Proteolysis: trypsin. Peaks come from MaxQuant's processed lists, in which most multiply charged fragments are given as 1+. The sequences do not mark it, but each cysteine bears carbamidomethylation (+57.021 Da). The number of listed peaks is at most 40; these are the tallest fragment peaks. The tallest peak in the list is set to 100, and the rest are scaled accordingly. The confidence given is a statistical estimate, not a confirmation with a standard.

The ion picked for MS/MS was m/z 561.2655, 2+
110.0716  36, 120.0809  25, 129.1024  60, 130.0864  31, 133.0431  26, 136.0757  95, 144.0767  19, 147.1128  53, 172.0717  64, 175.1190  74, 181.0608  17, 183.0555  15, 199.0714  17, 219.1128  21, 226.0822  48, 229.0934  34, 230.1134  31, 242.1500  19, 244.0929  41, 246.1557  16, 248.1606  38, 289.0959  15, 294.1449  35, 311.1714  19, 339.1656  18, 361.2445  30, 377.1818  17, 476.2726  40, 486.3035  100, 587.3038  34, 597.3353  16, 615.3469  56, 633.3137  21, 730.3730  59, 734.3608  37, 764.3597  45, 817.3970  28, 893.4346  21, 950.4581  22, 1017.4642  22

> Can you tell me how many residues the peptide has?
Number of residues: 10.

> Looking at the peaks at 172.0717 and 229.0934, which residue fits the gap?
The distance between the peaks is 57.0217, which fits the residue mass of glycine (G), 57.0215.

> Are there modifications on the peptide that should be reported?
No modification to report.

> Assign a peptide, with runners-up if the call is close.
NGGYDEPTLR
Certainty: 99%

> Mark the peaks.
- 175.1190: y1 +R
- 486.3035: y4 +PTL
- 615.3469: y5 +E
- 730.3730: y6 +D
- 893.4346: y7 +Y
- 950.4581: y8 +G
- 172.0717: b2 +NG
- 229.0934: b3 +G
- 597.3353: y5-H2O
- 144.0767: a2
- 136.0757: immonium Y

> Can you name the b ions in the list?
b2 and b3.

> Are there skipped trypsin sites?
It has none.

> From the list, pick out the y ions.
y1, y4, y5, y6, y7 and y8.

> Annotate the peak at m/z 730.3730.
The peak at m/z 730.3730 belongs to y6, i.e. the last 6 residues (DEPTLR), charge 1+.